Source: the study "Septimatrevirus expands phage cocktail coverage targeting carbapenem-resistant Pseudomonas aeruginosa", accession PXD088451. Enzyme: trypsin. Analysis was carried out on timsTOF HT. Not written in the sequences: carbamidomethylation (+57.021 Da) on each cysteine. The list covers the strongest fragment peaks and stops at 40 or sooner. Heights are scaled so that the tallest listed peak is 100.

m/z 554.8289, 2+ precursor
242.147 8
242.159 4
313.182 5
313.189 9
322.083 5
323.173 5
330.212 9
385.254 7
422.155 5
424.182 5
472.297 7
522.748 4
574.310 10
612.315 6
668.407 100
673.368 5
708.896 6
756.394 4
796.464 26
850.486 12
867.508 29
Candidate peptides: {"AAVAQPVSPLR": "very high"}
Modified residues: none; Intensity explained: 73%
Peaks accounted for: y6 (668.407), y8 (867.508), y7 (796.464), y8-NH3 (850.486), b4 (313.189), b3 (242.147), y3 (385.254), y4 (472.297)